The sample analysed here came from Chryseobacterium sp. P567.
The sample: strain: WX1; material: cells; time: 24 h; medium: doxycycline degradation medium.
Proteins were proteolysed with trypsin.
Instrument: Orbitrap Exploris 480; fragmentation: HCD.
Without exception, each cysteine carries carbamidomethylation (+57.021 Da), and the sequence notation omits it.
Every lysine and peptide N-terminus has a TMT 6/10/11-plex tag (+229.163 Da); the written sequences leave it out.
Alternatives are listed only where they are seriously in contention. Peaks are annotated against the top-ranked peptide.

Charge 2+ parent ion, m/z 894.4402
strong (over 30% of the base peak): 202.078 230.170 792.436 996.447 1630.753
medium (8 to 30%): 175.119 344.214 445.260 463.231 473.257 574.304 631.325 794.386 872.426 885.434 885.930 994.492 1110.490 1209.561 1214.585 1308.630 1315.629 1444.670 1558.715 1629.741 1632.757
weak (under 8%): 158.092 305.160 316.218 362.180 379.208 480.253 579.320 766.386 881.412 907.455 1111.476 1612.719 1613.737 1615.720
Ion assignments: 175.119 (y1 +R); 379.208 (y3 +GF); 792.436 (y7); 907.455 (y8 +D); 994.492 (y9 +S); 1214.585 (y11 +GY); 1315.629 (y12 +T); 1444.670 (y13 +E); 344.214 (b1 +N); 473.257 (b2 +E); 574.304 (b3 +T); 631.325 (b4 +G); 794.386 (b5 +Y); 881.412 (b6 +S); 996.447 (b7 +D); 1110.490 (b8 +N); 158.092 (y1-NH3); 305.160 (y2-NH3); 362.180 (y3-NH3); 316.218 (a1); 445.260 (a2); 885.434 (precursor-H2O++); 885.930 (precursor-NH3++); 230.170 (cleaved tag)
Peptide: NETGYSDNIVSGFR - 95%
Mods: only the fixed ones; Explained intensity: 61%; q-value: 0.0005; Protein match: SusC/RagA family TonB-linked outer membrane protein (AOB46_06790, A0A0N0IX52); Observed mass: 1786.866 Da; Order not fixed by the main ion series: I9-S11, G12-F13